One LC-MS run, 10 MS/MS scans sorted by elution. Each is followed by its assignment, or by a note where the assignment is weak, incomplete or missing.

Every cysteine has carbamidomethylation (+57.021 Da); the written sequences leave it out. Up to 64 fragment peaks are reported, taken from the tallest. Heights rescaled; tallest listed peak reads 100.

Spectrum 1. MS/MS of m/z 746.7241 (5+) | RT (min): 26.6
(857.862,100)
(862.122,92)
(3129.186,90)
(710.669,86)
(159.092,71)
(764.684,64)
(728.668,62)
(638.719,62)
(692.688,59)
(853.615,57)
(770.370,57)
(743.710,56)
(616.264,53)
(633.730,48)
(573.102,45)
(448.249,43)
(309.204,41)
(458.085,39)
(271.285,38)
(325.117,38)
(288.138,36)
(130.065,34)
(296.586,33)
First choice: no confident match

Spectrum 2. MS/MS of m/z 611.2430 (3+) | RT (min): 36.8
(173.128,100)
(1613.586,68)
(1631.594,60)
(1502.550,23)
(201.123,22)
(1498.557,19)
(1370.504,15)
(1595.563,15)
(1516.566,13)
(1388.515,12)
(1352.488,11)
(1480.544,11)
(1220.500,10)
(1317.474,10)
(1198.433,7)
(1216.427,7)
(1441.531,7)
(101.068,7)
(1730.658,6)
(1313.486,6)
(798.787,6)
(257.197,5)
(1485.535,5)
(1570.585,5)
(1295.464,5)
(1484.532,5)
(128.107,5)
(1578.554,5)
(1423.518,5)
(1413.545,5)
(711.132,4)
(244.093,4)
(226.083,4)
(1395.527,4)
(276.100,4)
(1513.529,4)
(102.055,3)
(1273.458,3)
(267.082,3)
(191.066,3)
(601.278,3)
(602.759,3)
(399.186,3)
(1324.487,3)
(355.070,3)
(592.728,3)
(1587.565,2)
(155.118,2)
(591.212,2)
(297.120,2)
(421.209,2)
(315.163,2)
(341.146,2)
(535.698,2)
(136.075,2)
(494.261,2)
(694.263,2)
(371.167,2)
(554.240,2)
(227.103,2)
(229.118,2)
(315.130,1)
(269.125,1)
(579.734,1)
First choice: not identified

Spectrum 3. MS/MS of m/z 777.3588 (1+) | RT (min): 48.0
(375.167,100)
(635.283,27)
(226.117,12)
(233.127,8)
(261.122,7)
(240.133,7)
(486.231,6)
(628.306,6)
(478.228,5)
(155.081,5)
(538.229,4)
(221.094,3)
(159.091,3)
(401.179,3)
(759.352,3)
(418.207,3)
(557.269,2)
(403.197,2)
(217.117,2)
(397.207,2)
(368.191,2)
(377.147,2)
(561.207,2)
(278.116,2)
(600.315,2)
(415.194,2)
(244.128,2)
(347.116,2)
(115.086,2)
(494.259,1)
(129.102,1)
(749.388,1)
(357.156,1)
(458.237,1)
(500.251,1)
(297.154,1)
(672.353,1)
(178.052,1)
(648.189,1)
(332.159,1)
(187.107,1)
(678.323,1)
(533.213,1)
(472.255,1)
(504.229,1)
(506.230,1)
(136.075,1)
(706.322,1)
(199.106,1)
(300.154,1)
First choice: AAPYPGAM
Estimated confidence: 99%
Theoretical neutral mass: 776.3527 Da
Bond coverage: 7 of 7
Protein match: Galectin-4 (Lgals4, Q8K419)
Location: 156-163
Fragment annotation:
* 375.167 = y4
* 635.283 = y6
* 226.117 = internal PGA
* 233.127 = internal PY-CO
* 261.122 = internal PY
* 240.133 = b3
* 486.231 = internal PYPGA
* 628.306 = b7
* 155.081 = internal PG
* 538.229 = y5
* 221.094 = y2
* 759.352 = parent-H2O
* 557.269 = b6
* 403.197 = b4
* 278.116 = y3
* 600.315 = a7
* 415.194 = internal PYPG
* 115.086 = a2
* 357.156 = y4-H2O
* 500.251 = b5
* 332.159 = internal APY
* 472.255 = a5
* 136.075 = Y immonium
* 706.322 = y7

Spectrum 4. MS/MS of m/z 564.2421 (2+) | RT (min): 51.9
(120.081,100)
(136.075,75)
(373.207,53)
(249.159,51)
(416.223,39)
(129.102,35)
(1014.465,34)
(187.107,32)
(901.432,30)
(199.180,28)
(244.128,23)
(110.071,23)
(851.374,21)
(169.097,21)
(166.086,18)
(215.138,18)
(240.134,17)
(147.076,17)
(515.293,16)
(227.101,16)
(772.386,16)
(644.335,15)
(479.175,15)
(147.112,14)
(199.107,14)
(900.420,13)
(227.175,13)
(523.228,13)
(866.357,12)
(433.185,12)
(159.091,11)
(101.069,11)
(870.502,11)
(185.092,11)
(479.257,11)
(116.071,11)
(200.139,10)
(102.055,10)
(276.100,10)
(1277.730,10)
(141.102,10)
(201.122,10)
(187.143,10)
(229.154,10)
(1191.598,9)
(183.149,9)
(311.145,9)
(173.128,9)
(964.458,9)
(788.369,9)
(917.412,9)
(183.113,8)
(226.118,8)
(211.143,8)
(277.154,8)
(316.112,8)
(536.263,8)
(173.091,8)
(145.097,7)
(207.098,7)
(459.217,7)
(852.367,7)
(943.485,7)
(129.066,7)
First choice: unassigned

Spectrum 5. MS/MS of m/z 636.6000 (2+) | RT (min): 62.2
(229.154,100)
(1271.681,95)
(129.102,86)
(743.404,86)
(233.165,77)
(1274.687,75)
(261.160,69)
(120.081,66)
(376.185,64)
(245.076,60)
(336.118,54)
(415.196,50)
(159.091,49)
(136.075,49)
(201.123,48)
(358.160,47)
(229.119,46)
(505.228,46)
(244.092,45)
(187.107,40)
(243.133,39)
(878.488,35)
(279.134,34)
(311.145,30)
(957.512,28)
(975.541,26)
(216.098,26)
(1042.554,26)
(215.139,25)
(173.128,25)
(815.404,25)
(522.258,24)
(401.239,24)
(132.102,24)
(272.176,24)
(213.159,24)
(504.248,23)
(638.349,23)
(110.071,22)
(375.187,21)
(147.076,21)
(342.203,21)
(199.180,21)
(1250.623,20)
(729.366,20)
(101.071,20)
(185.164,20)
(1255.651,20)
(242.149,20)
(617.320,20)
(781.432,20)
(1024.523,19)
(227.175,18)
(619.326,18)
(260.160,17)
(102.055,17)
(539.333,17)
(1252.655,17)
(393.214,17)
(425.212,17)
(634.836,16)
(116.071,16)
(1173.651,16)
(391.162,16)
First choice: no reliable match

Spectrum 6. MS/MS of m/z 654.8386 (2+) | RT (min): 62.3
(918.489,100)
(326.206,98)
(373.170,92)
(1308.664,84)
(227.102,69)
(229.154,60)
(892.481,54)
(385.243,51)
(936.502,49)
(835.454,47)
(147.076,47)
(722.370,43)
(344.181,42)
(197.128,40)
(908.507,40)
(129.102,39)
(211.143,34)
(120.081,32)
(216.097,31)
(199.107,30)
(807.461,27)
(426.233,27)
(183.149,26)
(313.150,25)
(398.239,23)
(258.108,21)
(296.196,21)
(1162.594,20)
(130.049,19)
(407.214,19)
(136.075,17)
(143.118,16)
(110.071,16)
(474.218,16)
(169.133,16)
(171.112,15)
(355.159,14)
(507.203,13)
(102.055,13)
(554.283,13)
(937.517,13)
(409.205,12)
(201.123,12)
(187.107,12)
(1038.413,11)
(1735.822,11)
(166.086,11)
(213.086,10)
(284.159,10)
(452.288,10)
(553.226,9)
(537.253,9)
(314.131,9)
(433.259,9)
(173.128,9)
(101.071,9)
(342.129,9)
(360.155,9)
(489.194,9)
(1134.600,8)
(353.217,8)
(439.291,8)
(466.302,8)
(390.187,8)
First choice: no reliable match

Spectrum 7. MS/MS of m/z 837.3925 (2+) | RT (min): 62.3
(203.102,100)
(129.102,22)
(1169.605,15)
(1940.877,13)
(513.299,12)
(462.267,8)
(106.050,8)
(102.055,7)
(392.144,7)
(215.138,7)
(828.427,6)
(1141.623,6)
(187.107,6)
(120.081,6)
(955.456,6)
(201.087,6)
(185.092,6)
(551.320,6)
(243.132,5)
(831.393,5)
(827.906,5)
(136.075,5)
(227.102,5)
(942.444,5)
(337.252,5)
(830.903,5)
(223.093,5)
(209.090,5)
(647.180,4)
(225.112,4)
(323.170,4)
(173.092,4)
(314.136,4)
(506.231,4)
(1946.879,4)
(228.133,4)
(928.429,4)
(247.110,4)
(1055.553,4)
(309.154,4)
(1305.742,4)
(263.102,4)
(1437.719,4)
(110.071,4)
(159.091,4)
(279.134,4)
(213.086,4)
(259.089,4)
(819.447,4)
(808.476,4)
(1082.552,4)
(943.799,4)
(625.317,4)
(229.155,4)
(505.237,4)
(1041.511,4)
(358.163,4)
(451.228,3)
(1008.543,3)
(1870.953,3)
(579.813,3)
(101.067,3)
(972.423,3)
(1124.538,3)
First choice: LGLGIDEDEVTAEEPS
Estimated confidence: 90%
Theoretical neutral mass: 1672.7679 Da
Bond coverage: 4 of 15
Protein match: Heat shock protein HSP 90-beta (Hsp90ab1, P11499)
Location: 686-701
Fragment annotation:
* 203.102 = y2
* 106.050 = y1
* 102.055 = E immonium
* 185.092 = y2-H2O
* 551.320 = b6-H2O
* 942.444 = b9
* 314.136 = y3-H2O
* 228.133 = internal GLG
* 1041.511 = b10
* 358.163 = internal IDE
* 1124.538 = b11-H2O

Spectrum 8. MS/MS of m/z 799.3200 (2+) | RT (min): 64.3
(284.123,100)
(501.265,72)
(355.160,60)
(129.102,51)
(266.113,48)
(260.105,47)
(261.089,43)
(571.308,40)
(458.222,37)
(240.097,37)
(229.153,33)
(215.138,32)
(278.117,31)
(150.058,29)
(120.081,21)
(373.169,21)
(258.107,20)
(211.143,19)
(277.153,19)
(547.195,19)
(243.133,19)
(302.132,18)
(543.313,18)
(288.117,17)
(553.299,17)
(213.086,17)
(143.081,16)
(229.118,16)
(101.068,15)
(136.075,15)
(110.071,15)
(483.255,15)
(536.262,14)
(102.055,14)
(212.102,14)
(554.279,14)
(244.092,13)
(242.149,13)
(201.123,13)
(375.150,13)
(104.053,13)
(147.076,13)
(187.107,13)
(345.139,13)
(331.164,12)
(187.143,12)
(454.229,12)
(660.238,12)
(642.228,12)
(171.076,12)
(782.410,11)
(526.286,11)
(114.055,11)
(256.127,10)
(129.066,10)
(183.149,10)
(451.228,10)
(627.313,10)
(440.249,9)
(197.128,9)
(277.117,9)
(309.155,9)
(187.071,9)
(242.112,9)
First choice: [Acetyl]-ASTADGDMGETLEQM
Estimated confidence: 90%
Theoretical neutral mass: 1596.6284 Da
Bond coverage: 6 of 14
Protein match: Lysophospholipid acyltransferase 5 (Lpcat3, Q91V01)
Location: 2-16
Fragment annotation:
* 284.123 = b3-H2O
* 355.160 = b4-H2O
* 260.105 = y2-H2O
* 261.089 = y2-NH3
* 278.117 = y2
* 150.058 = y1
* 373.169 = b4
* 302.132 = b3
* 288.117 = internal TAD
* 102.055 = E immonium
* 244.092 = internal ADG
* 375.150 = internal STAD
* 104.053 = M immonium
* 345.139 = internal TADG
* 660.238 = b7
* 642.228 = b7-H2O
* 114.055 = b1

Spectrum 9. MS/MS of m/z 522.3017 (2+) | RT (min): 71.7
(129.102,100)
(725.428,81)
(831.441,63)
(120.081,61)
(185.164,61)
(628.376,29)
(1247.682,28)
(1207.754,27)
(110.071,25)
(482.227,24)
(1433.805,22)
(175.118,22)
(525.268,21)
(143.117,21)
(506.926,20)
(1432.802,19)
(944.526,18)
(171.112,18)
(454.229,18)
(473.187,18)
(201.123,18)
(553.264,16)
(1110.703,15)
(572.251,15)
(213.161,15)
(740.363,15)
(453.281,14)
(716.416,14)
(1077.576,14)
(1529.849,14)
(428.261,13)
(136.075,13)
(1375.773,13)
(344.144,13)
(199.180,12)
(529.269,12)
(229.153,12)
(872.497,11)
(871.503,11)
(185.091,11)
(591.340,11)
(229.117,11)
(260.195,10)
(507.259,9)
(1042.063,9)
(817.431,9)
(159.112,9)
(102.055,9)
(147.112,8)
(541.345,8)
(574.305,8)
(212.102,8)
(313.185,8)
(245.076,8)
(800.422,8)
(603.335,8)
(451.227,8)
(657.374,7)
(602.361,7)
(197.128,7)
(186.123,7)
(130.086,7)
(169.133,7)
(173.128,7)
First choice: VLDLDEVIK
Estimated confidence: 99%
Theoretical neutral mass: 1042.5910 Da
Bond coverage: 6 of 8
Protein match: Aldehyde dehydrogenase X, mitochondrial (Aldh1b1, Q9CZS1)
Location: 138-146
Fragment annotation:
* 129.102 = y1-H2O
* 831.441 = y7
* 185.164 = a2
* 944.526 = y8
* 213.161 = b2
* 716.416 = y6
* 260.195 = y2
* 102.055 = E immonium
* 147.112 = y1
* 603.335 = y5
* 130.086 = y1-NH3

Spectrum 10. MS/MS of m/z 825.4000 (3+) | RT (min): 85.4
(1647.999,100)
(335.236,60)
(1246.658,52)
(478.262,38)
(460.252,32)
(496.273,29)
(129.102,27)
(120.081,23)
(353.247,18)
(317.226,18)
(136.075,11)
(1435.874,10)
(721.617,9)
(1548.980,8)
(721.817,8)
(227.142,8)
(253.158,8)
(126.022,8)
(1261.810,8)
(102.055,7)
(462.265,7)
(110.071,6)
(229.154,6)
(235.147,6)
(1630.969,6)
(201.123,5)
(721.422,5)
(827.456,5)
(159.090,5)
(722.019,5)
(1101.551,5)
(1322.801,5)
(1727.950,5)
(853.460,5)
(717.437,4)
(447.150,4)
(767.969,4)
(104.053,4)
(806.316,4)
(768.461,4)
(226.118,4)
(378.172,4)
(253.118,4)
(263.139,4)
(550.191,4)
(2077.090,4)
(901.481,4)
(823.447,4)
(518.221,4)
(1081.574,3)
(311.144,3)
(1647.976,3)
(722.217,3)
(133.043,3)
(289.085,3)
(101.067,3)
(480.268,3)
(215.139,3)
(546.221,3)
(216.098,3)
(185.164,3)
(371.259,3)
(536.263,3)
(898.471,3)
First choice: no confident match

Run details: Species of origin: Mus musculus. Peptides analyzed as is, no protease digest. Spectra were acquired on Q Exactive.